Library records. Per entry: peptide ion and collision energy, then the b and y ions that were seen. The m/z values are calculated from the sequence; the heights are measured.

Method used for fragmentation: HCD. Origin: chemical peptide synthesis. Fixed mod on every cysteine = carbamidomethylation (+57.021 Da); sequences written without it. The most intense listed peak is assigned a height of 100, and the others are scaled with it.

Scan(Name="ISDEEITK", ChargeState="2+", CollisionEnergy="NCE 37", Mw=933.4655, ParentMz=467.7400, mz=np.array([147.113, 201.123, 248.160, 316.150, 361.245, 445.193, 490.287, 574.235, 619.330, 734.357, 821.389]), int=np.array([24, 18, 92, 2, 43, 1, 23, 12, 31, 32, 100]), ann=["y1", "b2", "y2", "b3", "y3", "b4", "y4", "b5", "y5", "y6", "y7"])

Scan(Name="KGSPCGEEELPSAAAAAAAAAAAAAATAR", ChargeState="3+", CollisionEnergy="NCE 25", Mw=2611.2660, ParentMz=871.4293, mz=np.array([175.119, 246.156, 273.156, 347.204, 418.241, 489.278, 530.239, 544.240, 560.315, 592.766, 631.352, 636.282, 671.801, 702.389, 707.319, 716.303, 742.838, 763.408, 773.426, 778.357, 813.875, 844.464, 849.394, 884.471, 884.912, 915.501, 920.431, 955.949, 974.388, 986.538, 991.468, 1026.986, 1057.575, 1062.505, 1087.472, 1098.024, 1128.612, 1199.649, 1342.594, 1413.631, 1484.669, 1555.706]), int=np.array([6, 11, 3, 32, 46, 59, 1, 2, 76, 2, 84, 2, 8, 100, 37, 3, 50, 2, 98, 67, 70, 81, 63, 2, 51, 57, 41, 23, 3, 37, 14, 9, 19, 3, 29, 2, 8, 3, 2, 2, 2, 1]), ann=["y1", "y2", "b3", "y3", "y4", "y5", "b5", "b10²⁺", "y6", "b11²⁺", "y7", "b12²⁺", "b13²⁺", "y8", "b14²⁺", "b7", "b15²⁺", "y19²⁺", "y9", "b16²⁺", "b17²⁺", "y10", "b18²⁺", "y21²⁺", "b19²⁺", "y11", "b20²⁺", "b21²⁺", "b9", "y12", "b22²⁺", "b23²⁺", "y13", "b24²⁺", "b10", "b25²⁺", "y14", "y15", "b13", "b14", "b15", "b16"])

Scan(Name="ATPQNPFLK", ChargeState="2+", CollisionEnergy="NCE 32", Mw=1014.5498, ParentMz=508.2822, mz=np.array([147.113, 173.092, 260.197, 270.145, 422.240, 504.318, 618.361, 746.420, 843.472]), int=np.array([22, 21, 8, 3, 100, 16, 17, 17, 47]), ann=["y1", "b2", "y2", "b3", "y7²⁺", "y4", "y5", "y6", "y7"])

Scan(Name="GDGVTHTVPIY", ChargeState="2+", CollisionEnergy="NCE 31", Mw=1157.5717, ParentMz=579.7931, mz=np.array([173.056, 182.081, 230.077, 295.165, 384.188, 392.218, 432.714, 489.256, 567.252, 668.300, 767.368, 830.441, 864.421, 977.505]), int=np.array([2, 100, 1, 30, 2, 22, 19, 2, 3, 7, 25, 2, 14, 14]), ann=["b2", "y1", "b3", "y2", "b8²⁺", "y3", "b9²⁺", "b10²⁺", "b6", "b7", "b8", "y7", "b9", "b10"])

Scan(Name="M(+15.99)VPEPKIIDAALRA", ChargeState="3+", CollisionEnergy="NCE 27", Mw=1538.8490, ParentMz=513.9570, mz=np.array([247.111, 359.240, 365.216, 430.277, 473.206, 485.806, 501.314, 534.332, 598.854, 616.341, 647.380, 696.914, 729.425, 811.438, 842.509, 970.604, 1067.657]), int=np.array([18, 2, 1, 2, 1, 1, 4, 37, 2, 9, 100, 1, 8, 1, 5, 1, 7]), ann=["b2", "y3", "y7²⁺", "y4", "b4", "y9²⁺", "y5", "y10²⁺", "y11²⁺", "y6", "y12²⁺", "y13²⁺", "y7", "b7", "y8", "y9", "y10"])

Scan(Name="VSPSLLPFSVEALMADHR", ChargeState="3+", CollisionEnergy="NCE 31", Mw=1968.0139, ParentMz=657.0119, mz=np.array([175.119, 187.108, 312.178, 315.145, 427.205, 498.242, 629.282, 686.838, 742.366, 743.380, 799.922, 813.404, 843.438, 891.964, 942.446, 1041.515, 1128.547, 1372.668]), int=np.array([50, 23, 50, 7, 11, 21, 37, 100, 28, 26, 11, 32, 14, 6, 27, 13, 14, 35]), ann=["y1", "b2", "y2", "y5²⁺", "y3", "y4", "y5", "y12²⁺", "y6", "y13²⁺", "y14²⁺", "y7", "y15²⁺", "y16²⁺", "y8", "y9", "y10", "y12"])

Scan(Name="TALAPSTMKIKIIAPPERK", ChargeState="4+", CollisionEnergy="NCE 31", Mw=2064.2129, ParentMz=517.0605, mz=np.array([147.113, 173.092, 265.158, 286.176, 303.214, 313.685, 349.203, 351.226, 357.213, 405.745, 432.257, 462.287, 475.299, 508.981, 526.335, 529.309, 537.992, 570.343, 582.877, 588.343, 594.022, 626.362, 628.376, 631.717, 642.346, 646.924, 655.396, 697.399, 712.445, 762.968, 806.484, 810.483, 855.011, 890.529, 923.567, 1051.662, 1164.746]), int=np.array([11, 62, 1, 21, 3, 51, 7, 2, 6, 3, 2, 4, 1, 2, 21, 25, 4, 100, 3, 3, 27, 78, 6, 9, 1, 3, 4, 29, 4, 5, 11, 15, 31, 5, 5, 2, 1]), ann=["y1", "b2", "y4²⁺", "b3", "y2", "y5²⁺", "y6²⁺", "y9³⁺", "b4", "y7²⁺", "y3", "y8²⁺", "y12³⁺", "y13³⁺", "y9²⁺", "y4", "y14³⁺", "y15³⁺", "y10²⁺", "b17³⁺", "y16³⁺", "y5", "b12²⁺", "y17³⁺", "b7", "y11²⁺", "y18³⁺", "y6", "y12²⁺", "y13²⁺", "y14²⁺", "y7", "y15²⁺", "y16²⁺", "y8", "y9", "y10"])

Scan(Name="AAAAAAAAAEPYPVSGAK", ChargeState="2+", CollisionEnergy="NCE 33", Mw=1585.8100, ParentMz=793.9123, mz=np.array([143.081, 147.113, 214.119, 218.150, 275.171, 285.156, 356.193, 362.203, 427.230, 461.272, 498.267, 545.282, 558.325, 569.304, 640.341, 721.388, 769.384, 818.441, 947.483, 1018.520, 1089.557, 1160.595, 1231.632, 1302.669]), int=np.array([21, 6, 73, 2, 7, 84, 89, 29, 76, 2, 49, 2, 100, 20, 5, 6, 2, 78, 17, 27, 26, 21, 15, 6]), ann=["b2", "y1", "b3", "y2", "y3", "b4", "b5", "y4", "b6", "y5", "b7", "y11²⁺", "y6", "b8", "b9", "y7", "b10", "y8", "y9", "y10", "y11", "y12", "y13", "y14"])